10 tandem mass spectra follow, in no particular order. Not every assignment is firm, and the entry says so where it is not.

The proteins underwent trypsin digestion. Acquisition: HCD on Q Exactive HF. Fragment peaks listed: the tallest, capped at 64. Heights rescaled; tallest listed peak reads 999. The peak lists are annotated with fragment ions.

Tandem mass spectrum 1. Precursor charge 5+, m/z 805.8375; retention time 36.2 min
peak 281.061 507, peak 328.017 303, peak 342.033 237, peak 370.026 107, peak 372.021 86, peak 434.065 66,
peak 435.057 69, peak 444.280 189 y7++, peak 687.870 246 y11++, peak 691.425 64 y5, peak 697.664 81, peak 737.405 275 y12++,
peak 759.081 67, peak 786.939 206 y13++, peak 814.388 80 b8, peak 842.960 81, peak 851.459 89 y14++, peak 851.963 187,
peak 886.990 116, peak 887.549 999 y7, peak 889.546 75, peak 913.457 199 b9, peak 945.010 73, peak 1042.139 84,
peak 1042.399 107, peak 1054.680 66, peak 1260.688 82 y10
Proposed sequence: LGTAVQDEVITSLGKLIGNASANAEVVNNC(cam)VPVLKQFR
Posterior probability: 90%
Modified residues: carbamidomethylation on C30 | Molecular formula: C175H294N50O56S | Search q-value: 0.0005 | Residues the ladder does not order: L1-E8, I10-A24, N29-V31, P32-V33, L34-R38

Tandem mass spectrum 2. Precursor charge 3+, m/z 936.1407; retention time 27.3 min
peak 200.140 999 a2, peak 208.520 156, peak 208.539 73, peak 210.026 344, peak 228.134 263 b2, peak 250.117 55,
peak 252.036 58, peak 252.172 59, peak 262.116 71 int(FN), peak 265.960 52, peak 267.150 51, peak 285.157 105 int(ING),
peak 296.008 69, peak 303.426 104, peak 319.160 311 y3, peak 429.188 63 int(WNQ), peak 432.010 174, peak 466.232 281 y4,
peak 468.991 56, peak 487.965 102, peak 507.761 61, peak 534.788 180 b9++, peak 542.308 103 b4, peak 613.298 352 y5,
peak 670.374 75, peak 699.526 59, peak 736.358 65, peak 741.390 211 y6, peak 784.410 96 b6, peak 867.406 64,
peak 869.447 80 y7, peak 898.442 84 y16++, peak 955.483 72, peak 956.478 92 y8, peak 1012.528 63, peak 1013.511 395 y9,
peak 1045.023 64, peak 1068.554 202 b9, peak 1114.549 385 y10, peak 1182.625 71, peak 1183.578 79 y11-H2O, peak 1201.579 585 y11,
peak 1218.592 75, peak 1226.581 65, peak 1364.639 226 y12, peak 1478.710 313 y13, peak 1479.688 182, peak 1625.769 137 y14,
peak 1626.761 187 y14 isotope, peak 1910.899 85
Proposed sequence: NIKWNQINGLFNYSTGSQKFFGDK
Posterior probability: 99%
Modified residues: none | Molecular formula: C129H188N34O37 | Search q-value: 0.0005 | Residues the ladder does not order: N1-I2, K3-W4, N5-Q6, I7-N8, G22-K24

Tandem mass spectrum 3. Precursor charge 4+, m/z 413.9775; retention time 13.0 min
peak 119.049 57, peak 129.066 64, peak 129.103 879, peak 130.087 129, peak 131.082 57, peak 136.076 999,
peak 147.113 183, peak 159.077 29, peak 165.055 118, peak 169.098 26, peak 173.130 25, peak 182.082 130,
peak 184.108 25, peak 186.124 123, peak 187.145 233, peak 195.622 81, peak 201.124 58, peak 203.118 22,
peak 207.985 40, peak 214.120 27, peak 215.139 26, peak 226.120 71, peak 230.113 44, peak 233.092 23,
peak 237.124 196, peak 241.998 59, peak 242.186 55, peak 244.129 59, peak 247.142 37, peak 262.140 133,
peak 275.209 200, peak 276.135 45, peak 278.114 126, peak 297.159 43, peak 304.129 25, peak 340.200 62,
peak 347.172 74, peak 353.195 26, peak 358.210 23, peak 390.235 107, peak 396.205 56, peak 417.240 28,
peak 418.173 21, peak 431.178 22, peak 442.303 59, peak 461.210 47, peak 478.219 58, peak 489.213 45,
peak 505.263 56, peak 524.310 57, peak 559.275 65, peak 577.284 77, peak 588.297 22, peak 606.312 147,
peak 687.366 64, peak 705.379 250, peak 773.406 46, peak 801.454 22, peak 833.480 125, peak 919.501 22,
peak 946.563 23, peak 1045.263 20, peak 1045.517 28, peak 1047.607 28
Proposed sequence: none found

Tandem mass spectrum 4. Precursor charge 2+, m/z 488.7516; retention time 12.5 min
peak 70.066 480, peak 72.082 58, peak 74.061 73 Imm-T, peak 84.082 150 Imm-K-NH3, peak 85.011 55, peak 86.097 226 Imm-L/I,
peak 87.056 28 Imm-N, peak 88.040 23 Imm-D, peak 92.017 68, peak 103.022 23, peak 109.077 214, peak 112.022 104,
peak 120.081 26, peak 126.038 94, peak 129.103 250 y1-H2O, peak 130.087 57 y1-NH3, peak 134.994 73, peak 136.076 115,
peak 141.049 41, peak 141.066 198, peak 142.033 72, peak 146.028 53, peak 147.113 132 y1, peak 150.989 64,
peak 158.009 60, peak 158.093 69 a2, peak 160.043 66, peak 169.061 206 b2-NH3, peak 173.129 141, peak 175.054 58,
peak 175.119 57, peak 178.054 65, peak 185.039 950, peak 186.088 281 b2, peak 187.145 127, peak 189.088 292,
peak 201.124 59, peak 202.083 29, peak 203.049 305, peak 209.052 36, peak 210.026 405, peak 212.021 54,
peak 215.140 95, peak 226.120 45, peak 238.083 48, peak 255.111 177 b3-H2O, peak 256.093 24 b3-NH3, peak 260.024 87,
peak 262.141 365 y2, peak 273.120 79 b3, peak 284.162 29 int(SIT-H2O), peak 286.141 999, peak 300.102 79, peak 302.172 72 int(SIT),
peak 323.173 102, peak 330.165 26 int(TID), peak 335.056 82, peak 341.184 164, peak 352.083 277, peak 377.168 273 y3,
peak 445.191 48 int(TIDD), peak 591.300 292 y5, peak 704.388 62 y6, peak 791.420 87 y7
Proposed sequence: ANSITIDDK
Posterior probability: 99%
Modified residues: none | Molecular formula: C40H69N11O17 | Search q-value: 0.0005 | Residues the ladder does not order: A1-N2, T5-I6

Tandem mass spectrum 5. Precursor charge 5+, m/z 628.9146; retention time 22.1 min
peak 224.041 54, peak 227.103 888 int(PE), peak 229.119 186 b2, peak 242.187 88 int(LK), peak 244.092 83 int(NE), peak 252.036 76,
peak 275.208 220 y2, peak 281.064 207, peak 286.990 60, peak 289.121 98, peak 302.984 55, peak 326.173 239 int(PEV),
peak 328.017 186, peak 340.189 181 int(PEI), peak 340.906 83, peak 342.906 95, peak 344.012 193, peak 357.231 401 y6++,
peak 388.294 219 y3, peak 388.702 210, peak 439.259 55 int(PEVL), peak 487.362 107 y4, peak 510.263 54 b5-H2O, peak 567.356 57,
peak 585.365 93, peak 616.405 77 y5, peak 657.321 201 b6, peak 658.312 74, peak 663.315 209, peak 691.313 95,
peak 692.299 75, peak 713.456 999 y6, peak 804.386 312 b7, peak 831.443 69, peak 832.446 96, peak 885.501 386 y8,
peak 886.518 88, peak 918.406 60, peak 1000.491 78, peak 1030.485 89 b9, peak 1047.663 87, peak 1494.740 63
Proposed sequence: LDGKNEFPEISTTSKYEANMGDPEVLKK
Posterior probability: 90%
Modified residues: none | Molecular formula: C137H218N34O48S | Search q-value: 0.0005 | Residues the ladder does not order: L1-D2, G3-E6, P8-E9, I10-M20, G21-D22

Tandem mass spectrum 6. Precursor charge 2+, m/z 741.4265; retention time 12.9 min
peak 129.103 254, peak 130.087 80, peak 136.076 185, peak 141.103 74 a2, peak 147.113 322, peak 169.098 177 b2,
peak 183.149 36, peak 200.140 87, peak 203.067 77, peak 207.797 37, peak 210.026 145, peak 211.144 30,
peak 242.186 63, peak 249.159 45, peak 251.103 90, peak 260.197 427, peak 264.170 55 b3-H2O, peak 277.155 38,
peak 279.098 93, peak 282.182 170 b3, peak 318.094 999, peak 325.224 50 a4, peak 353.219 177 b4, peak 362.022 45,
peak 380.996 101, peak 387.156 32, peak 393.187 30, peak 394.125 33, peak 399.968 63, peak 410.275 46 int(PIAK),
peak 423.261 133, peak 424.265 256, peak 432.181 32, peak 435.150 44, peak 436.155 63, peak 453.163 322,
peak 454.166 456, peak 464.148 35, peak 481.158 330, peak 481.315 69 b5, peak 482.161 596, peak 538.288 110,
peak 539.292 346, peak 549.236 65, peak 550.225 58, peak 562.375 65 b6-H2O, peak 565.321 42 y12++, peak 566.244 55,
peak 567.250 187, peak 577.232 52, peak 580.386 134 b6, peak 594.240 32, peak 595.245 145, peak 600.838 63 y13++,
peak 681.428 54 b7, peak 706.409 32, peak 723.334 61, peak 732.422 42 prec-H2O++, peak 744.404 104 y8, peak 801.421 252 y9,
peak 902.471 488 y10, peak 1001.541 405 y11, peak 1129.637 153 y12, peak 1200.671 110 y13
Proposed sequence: APIAKVTGPSTGAVGR
Posterior probability: 90%
Modified residues: none | Molecular formula: C64H112N20O20 | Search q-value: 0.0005 | Residues the ladder does not order: A1-P2, P9-R16

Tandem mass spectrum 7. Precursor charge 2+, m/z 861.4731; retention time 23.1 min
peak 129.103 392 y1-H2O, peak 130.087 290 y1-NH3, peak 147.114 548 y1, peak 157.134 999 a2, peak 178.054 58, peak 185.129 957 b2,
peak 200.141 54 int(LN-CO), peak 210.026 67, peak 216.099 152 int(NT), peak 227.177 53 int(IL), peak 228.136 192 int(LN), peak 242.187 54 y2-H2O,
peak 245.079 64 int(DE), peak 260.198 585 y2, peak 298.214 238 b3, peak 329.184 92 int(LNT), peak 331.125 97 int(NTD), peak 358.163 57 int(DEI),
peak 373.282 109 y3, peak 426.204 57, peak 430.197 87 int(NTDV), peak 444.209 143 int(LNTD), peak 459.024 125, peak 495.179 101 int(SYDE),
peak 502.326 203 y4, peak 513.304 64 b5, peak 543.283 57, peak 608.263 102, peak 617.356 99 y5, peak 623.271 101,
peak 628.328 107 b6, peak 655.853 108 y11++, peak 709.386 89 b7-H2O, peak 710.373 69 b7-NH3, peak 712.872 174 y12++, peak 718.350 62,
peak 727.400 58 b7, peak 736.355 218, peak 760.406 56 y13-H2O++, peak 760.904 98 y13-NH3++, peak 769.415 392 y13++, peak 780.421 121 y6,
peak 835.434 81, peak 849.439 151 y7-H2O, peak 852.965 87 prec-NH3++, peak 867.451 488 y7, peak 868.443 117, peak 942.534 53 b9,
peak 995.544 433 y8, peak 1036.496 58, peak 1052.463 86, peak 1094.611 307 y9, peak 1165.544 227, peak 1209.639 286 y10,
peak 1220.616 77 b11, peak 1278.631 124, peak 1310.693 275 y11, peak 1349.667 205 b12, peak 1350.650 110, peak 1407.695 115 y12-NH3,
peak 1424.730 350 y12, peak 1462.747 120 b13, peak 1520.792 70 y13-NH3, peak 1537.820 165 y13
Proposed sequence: AILNTDVKSYDEIIK
Posterior probability: 99%
Modified residues: none | Molecular formula: C77H128N18O26 | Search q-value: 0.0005 | Residues the ladder does not order: A1-I2

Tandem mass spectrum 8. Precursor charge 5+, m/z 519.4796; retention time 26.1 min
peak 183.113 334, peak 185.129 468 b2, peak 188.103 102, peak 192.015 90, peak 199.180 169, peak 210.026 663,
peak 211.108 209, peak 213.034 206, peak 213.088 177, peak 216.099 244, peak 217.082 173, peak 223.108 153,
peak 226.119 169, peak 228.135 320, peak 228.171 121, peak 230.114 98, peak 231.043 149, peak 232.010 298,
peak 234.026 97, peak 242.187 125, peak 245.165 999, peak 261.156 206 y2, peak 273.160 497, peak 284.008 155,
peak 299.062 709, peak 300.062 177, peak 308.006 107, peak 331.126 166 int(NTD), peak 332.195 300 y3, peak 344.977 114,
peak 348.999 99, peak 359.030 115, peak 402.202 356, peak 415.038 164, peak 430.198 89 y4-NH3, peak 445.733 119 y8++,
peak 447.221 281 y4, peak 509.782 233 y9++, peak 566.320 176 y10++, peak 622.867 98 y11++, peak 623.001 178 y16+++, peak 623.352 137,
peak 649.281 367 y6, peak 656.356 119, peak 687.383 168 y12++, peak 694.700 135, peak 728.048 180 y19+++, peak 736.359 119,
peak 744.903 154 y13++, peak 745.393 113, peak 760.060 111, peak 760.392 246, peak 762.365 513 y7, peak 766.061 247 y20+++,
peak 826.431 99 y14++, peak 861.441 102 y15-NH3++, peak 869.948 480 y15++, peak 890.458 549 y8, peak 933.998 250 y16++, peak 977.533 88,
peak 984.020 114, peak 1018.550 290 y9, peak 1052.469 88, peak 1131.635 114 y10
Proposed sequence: AILNTDVKSYDEIIKKLSDDANK
Posterior probability: 99%
Modified residues: none | Molecular formula: C113H189N29O40 | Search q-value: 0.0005 | Residues the ladder does not order: A1-I2, T5-V7, S18-D19, N22-K23

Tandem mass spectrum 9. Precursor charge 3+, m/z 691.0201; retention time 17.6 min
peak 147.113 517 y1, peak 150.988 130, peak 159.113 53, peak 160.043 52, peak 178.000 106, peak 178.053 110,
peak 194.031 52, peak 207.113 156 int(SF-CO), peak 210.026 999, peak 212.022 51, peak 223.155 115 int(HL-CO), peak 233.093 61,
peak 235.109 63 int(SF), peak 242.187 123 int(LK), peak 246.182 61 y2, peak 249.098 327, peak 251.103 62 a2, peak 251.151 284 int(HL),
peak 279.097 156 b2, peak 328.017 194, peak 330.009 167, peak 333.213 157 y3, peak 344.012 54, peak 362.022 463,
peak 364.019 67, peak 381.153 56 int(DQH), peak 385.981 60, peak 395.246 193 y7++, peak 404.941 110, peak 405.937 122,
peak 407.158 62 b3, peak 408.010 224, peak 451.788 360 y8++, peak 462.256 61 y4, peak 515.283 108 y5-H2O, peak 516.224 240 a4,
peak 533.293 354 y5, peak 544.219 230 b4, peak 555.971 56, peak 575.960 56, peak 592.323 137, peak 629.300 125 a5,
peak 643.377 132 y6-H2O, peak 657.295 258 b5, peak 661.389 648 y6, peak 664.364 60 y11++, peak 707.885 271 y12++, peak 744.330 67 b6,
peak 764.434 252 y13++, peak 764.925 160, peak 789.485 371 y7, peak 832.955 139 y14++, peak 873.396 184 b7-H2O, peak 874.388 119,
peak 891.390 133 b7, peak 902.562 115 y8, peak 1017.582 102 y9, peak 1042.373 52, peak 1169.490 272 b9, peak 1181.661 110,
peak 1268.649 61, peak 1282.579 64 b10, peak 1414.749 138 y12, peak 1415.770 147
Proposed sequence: YDQHLSFYDLKKAESVK
Posterior probability: 99%
Modified residues: none | Molecular formula: C95H143N23O29 | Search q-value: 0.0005 | Residues the ladder does not order: Y1-D2

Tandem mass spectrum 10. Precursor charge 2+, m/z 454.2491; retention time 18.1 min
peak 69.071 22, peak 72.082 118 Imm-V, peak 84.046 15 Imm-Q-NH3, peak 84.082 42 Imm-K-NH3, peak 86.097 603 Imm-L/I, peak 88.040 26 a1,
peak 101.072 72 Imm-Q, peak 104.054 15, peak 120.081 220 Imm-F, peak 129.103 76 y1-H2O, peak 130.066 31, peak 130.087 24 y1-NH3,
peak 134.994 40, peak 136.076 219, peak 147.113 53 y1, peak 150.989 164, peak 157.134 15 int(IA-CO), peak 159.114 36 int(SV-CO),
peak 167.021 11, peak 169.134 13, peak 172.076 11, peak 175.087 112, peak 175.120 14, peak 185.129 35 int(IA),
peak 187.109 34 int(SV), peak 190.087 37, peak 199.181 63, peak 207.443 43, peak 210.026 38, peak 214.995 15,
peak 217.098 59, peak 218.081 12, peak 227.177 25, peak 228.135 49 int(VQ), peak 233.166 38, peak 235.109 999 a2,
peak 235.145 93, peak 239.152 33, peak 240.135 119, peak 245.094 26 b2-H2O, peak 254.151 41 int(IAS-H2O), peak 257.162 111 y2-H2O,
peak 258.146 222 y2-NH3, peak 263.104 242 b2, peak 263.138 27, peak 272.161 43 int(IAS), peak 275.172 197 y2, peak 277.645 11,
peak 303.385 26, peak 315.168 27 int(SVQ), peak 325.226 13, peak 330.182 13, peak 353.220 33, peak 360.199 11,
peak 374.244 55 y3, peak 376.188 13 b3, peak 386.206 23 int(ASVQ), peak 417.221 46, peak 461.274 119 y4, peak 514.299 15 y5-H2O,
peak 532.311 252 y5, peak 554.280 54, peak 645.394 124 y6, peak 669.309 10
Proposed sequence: DFIASVQK
Posterior probability: 99%
Modified residues: none | Molecular formula: C41H66N10O13 | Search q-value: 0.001 | Residues the ladder does not order: D1-F2